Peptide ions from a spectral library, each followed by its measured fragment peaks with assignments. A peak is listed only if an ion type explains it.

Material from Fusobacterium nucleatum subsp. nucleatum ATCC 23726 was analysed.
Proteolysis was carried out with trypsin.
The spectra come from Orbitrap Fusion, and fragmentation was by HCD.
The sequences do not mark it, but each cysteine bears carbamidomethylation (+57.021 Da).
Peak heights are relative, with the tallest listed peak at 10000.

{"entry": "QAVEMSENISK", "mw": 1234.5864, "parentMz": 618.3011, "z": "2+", "data": {"129.103": [4816, "y1-18"],"130.087": [2283, "y1-17"],"147.113": [5784, "y1"],"172.108": [2047, "a2"],"182.093": [2200, "b2-18"],"200.104": [1742, "b2"],"234.145": [2841, "y2"],"281.162": [834, "b3-18"],"282.146": [1731, "b3-17"],"299.172": [913, "b3"],"331.126": [1274, "SEN internal"],"347.230": [897, "y3"],"360.160": [10000, "VEM internal"],"410.205": [908, "b4-18"],"461.273": [1275, "y4"],"609.298": [1119, "precursor-18(2+)"],"677.348": [2829, "y6"],"808.389": [2224, "y7"],"871.364": [1998, "b8-18"],"937.432": [2014, "y8"],"1036.500": [1232, "y9"]}}
ID confidence: 0.99

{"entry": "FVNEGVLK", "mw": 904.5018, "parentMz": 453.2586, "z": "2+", "data": {"120.081": [10000, "immonium F"],"129.102": [1339, "y1-18"],"130.087": [692, "y1-17"],"147.113": [1589, "y1"],"219.150": [4021, "a2"],"242.187": [309, "y2-18"],"247.145": [410, "b2"],"260.197": [1461, "y2"],"286.140": [347, "EGV internal"],"301.115": [2375, "NEG internal"],"359.266": [216, "y3"],"371.209": [1210, "y7-17(2+)"],"400.183": [1276, "VNEG internal"],"416.288": [993, "y4"],"642.350": [352, "y6-17"],"659.373": [1604, "y6"],"758.441": [524, "y7"]}}
ID confidence: 0.99

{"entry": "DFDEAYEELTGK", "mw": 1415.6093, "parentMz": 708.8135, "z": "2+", "data": {"129.102": [1194, "y1-18"],"130.086": [570, "y1-17"],"136.076": [2185, "immonium Y"],"147.113": [1304, "y1"],"186.124": [981, "y2-18"],"187.144": [600, "LT-28 internal"],"204.135": [1484, "y2"],"215.139": [1017, "LT internal"],"217.082": [597, "DE-28 internal"],"235.108": [10000, "a2"],"245.077": [1892, "DE internal"],"245.093": [388, "b2-18"],"259.093": [662, "EE internal"],"263.103": [2246, "b2"],"293.114": [839, "YE internal"],"305.182": [2825, "y3"],"316.114": [1471, "DEA internal"],"364.150": [454, "EAY internal"],"378.130": [1495, "b3"],"418.267": [1299, "y4"],"422.157": [901, "YEE internal"],"493.193": [534, "EAYE internal"],"529.298": [571, "y5-18"],"547.310": [1050, "y5"],"676.350": [1227, "y6"],"839.415": [2057, "y7"],"910.452": [1498, "y8"],"1039.493": [511, "y9"],"1154.520": [824, "y10"]}}
ID confidence: 0.99

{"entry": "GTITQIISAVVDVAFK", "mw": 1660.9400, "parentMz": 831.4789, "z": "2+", "data": {"147.113": [2422, "y1"],"159.077": [1305, "b2"],"187.144": [1760, "TI-28 internal"],"197.129": [1661, "TI-18 internal"],"212.103": [1128, "TQ-18 internal"],"214.155": [1105, "QI-28 internal"],"215.139": [3037, "TI internal"],"230.114": [7432, "TQ internal"],"242.150": [1207, "QI internal"],"254.150": [6929, "b3-18"],"258.145": [2012, "SAV internal"],"272.161": [2249, "b3"],"286.140": [1782, "DVA internal"],"294.182": [4092, "y2"],"314.172": [2256, "VVD internal"],"325.188": [1901, "ITQ-18 internal"],"343.198": [4075, "ITQ internal"],"355.198": [4221, "b4-18"],"357.214": [1553, "SAVV internal"],"365.219": [5322, "y3"],"371.230": [2012, "ISAV internal"],"373.209": [3777, "b4"],"385.209": [2358, "AVVD internal"],"385.245": [1067, "IISA internal"],"456.283": [1483, "ITQI internal"],"464.288": [5537, "y4"],"483.258": [3296, "b5-18"],"501.268": [1399, "b5"],"579.316": [5811, "y5"],"596.342": [2544, "b6-18"],"614.352": [1520, "b6"],"678.384": [4031, "y6"],"777.453": [3091, "y7"],"848.490": [3259, "y8"],"917.515": [973, "y9-18"],"935.522": [8604, "y9"],"1048.606": [10000, "y10"],"1161.689": [4175, "y11"],"1289.747": [1100, "y12"]}}
ID confidence: 0.99